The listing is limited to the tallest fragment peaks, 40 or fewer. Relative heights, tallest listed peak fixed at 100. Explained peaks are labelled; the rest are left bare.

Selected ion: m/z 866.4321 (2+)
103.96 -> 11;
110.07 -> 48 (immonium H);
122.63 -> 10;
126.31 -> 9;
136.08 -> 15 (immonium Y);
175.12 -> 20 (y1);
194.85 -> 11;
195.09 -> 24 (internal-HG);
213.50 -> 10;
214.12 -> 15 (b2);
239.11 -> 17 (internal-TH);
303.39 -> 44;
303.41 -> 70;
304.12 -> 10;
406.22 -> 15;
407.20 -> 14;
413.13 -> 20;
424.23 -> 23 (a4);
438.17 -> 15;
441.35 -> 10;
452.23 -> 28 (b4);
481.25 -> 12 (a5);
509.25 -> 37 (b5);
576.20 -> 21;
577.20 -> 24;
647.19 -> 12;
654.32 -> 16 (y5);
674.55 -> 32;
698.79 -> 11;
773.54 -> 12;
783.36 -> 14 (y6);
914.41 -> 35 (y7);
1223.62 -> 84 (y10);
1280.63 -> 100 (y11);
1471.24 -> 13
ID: VNTHGPLVMETNTYR
Est. probability: 0.99
Alternative assignments: nothing close
PTMs: none
Matched intensity: 57%
Bonds covered: 7 of 14
Neutral mass: 1730.850 Da
Residues whose order the peaks leave open: V1-N2, T3-H4, P6-V8, T11-Y14

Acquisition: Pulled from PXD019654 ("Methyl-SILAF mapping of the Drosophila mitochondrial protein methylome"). The biological material was derived from Drosophila melanogaster. Proteins were subjected to digestion with trypsin. Fragmentation was carried out by HCD.